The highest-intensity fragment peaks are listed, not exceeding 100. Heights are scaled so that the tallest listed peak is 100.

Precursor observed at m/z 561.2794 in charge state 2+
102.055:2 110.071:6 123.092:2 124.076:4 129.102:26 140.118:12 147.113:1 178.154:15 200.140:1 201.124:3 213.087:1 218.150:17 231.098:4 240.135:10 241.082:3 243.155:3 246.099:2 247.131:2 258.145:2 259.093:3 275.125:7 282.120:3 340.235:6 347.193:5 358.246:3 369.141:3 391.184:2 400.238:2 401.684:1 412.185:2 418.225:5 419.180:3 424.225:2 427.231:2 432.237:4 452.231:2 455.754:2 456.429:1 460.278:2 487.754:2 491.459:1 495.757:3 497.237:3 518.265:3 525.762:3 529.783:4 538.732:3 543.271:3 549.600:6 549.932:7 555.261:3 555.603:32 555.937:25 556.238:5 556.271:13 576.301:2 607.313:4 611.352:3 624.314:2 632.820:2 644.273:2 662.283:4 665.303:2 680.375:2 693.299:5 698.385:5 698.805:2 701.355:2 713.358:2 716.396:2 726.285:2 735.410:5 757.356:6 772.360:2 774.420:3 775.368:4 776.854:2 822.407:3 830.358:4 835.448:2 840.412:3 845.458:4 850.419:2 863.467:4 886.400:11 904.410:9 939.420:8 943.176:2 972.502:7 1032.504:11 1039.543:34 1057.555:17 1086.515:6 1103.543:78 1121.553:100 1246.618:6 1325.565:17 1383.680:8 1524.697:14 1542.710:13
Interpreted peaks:
- a1, 102.055
- y2-H2O, 200.140
- y2-NH3, 201.124
- y2, 218.150
- a2, 231.098
- b2-H2O, 241.082
- b2, 259.093
- y3, 347.193
- b3-H2O, 369.141
- y7-CH4SO++, 400.238
- y7++, 432.237
- y4, 460.278
- y8-H2O++, 487.754
- b4-H2O, 497.237
- y5, 607.313
- b5-H2O, 644.273
- b5, 662.283
- y6, 735.410
- b6-H2O, 757.356
- b6, 775.368
- b7-CH4SO, 840.412
- y7-H2O, 845.458
- y7, 863.467
- b7-H2O, 886.400
- b7, 904.410
- b8, 1032.504
- parent, 1121.553
Best hit: EEQKM(+15.99)IEKA
Confidence in the match: near certain
Could also be: n/a
Mods: oxidation on M5
Chemical formula: C46H80N12O18S
Calculated monoisotopic mass: 1120.5434 Da
Error: +0.7 ppm
Explained intensity: 31%
Bonds covered: 7 of 8
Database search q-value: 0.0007
Species: Homo sapiens
Neutral mass: 1120.544 Da

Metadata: Biological source: Homo sapiens. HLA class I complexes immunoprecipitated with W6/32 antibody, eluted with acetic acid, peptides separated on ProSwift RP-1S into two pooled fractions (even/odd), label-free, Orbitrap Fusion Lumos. Recorded for this sample: strain: HCT116; material: colon cancer cells. Protease: none. What were the spectra measured on? Orbitrap Fusion Lumos.